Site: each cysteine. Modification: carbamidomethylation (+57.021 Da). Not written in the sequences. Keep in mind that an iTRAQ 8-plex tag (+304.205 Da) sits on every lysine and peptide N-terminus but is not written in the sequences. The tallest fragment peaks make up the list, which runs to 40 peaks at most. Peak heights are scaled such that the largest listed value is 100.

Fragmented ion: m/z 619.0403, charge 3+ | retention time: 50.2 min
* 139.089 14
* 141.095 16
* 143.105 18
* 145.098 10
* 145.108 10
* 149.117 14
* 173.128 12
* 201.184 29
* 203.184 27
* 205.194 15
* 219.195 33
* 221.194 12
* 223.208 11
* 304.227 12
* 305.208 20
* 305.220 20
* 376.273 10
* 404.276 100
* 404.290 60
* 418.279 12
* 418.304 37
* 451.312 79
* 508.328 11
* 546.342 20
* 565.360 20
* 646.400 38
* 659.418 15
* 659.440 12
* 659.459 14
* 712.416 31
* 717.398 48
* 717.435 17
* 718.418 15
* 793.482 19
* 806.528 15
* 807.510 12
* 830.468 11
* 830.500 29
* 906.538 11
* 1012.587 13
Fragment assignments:
451.312	y1
565.360	y2
712.416	y3
404.276	b1
717.398	b4
830.500	b5
1012.587	b7-18
305.208	intact tag
Proposed peptide: VPSELISLFNK, 99%
Precursor error: -4.6 ppm
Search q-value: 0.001
Protein match: Armadillo repeat-containing domain-containing protein (ARMCX1, A0ABI7YBJ7)
Protein positions: 374-384
Stretches of unproven order: P2-E4, I6-L8

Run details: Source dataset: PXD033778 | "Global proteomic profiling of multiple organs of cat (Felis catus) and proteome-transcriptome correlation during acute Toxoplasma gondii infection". Material from Felis catus was analysed. Cats were orally infected with Toxoplasma gondii PRU cysts or given PBS, and six organs were harvested on day 7 post-infection. iTRAQ 8-plex proteomics compared infected and control cats in each organ. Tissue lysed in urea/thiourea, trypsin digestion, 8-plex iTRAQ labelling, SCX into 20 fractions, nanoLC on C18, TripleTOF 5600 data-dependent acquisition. Sample details: time: 7 days post-infection. The sample was digested using trypsin. Analysis was carried out on TripleTOF 5600.